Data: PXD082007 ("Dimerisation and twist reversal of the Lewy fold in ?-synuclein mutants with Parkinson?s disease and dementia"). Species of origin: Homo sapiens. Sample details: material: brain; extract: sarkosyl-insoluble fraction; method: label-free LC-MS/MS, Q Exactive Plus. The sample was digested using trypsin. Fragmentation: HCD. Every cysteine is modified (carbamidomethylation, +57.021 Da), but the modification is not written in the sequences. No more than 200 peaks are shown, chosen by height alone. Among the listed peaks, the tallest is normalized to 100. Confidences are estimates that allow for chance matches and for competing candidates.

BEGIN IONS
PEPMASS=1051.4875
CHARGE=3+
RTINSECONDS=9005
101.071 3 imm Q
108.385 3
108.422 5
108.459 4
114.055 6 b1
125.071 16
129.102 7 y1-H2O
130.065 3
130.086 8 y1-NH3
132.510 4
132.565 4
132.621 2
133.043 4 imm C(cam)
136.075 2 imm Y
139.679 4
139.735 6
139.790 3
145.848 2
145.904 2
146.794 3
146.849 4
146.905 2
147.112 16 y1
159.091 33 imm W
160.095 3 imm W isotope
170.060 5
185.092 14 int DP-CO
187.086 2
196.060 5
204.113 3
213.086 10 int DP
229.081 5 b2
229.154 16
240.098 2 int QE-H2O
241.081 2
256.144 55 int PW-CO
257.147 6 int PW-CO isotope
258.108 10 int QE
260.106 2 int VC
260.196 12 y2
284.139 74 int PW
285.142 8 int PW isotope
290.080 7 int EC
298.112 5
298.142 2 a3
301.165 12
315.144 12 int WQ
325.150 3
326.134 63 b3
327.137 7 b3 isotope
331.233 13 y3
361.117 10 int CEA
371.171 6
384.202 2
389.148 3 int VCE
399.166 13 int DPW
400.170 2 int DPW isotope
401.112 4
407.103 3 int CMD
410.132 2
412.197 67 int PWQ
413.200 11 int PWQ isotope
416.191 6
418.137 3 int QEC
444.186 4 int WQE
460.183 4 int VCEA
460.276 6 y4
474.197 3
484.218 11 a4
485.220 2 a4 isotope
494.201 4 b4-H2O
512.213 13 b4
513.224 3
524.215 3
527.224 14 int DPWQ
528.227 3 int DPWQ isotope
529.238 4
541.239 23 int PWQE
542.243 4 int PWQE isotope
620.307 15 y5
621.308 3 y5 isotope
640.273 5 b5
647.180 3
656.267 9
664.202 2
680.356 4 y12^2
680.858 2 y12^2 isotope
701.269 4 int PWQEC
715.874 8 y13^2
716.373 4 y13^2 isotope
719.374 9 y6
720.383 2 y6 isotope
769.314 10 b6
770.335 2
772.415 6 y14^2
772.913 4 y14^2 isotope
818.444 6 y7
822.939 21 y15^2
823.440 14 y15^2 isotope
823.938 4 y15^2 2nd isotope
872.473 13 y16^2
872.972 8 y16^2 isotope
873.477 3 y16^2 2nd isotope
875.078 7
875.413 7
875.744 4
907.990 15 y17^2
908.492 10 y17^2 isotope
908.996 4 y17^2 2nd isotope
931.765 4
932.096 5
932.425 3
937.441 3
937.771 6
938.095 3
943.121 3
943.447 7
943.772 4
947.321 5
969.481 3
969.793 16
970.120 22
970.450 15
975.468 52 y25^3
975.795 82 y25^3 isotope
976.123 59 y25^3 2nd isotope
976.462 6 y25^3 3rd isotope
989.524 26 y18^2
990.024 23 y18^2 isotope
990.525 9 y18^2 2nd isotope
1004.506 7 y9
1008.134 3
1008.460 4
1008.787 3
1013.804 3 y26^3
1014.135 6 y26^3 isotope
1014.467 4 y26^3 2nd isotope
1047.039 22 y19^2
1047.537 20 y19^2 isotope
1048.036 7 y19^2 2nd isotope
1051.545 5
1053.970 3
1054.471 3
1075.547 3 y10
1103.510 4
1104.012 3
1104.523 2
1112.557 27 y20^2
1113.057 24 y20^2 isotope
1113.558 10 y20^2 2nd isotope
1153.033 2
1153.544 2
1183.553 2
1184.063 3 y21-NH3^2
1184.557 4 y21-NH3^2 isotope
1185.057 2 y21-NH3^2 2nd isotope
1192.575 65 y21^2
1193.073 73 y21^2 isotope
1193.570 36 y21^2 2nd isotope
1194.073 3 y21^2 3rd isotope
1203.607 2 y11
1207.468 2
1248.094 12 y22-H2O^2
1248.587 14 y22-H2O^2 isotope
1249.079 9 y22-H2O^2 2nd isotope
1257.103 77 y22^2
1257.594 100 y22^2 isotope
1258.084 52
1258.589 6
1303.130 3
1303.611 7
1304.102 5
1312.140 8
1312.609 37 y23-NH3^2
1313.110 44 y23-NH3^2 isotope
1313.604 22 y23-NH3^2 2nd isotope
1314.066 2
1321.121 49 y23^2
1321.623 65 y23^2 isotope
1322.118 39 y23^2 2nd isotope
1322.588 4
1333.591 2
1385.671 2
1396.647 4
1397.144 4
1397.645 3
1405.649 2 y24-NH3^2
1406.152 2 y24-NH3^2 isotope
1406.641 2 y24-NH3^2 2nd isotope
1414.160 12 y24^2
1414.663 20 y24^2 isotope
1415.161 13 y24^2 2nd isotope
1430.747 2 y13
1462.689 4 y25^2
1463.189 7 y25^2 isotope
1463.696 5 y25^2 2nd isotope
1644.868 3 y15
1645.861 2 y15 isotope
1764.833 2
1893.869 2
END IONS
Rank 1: [Acetyl]-ADPWQECMDYAVTLARQAGEVVCEAIK
Posterior probability: 0.99
Modifications: acetylation on the N-terminus
Molecular formula: C135H210N36O45S3
Calculated monoisotopic mass: 3151.4413 Da
Mass error: -0.2 ppm
Explained intensity: 81%
Bonds covered: 25 of 26
Taxon: Homo sapiens
Residues the ladder does not order: G19-E20